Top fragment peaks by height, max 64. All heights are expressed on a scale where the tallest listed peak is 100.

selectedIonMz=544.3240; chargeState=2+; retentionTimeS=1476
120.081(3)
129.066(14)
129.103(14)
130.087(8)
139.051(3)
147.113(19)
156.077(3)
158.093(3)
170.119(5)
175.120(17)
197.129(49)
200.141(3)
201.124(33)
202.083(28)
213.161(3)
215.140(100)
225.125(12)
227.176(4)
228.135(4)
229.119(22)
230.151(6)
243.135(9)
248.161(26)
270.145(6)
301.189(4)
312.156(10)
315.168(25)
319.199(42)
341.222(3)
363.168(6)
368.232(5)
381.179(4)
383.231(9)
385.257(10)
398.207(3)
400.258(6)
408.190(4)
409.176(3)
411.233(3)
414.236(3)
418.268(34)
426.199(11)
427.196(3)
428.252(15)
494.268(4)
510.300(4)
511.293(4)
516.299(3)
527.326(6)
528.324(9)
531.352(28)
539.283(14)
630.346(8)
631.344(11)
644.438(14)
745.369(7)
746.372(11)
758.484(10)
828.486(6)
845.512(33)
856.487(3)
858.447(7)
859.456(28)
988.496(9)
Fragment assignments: 215.140 (a2) | 319.199 (y3) | 418.268 (y4) | 201.124 (IS internal) | 845.512 (y8) | 531.352 (y5) | 202.083 (SN internal) | 248.161 (y2) | 315.168 (ISN internal) | 147.113 (y1) | 428.252 (ISNL internal) | 644.438 (y6) | 539.283 (b5-H2O) | 129.103 (y1-H2O) | 225.125 (b2-H2O) | 426.199 (b4-H2O) | 758.484 (y7) | 312.156 (b3-H2O) | 243.135 (b2) | 130.087 (y1-NH3) | 828.486 (y8-NH3) | 230.151 (y2-H2O) | 400.258 (y4-H2O) | 301.189 (y3-H2O) | 227.176 (LL internal) | 228.135 (NL internal) | 200.141 (NL-CO internal) | 213.161 (LV internal) | 341.222 (NLL internal)
Suggested sequence: EISNLLVATK
Confidence: 0.99
Next best: none
Modifications: none
Chemical formula: C48H86N12O16
Explained intensity: 64%
Source protein: Tyrosine-protein kinase JAK1 (JAK1, P23458)
Position in protein: 550-559
Residues the ladder does not order: E1-I2
Likely co-fragmented peptide: VELDNMPLR [z=2] - 175.120 (y1) | 229.119 (b2) | 385.257 (y3) | 516.299 (y4) | 630.346 (y5) | 745.369 (y6)

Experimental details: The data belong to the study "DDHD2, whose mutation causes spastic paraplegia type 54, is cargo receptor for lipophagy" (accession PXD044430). The sample material stems from Homo sapiens. 293T cells transfected with FLAG-DDHD2, treated 24 h with oleic acid, lysed in NP-40; anti-FLAG immunoprecipitation, FLAG peptide elution; LC-MS/MS on Orbitrap Fusion Lumos. Sample details: strain: 293T; material: cell lysate; genotype: FLAG-DDHD2 overexpression; treatment: oleic acid; extract: anti-FLAG immunoprecipitation. The enzyme used for digestion was trypsin. Fragmentation by HCD; spectra measured on Orbitrap Fusion Lumos.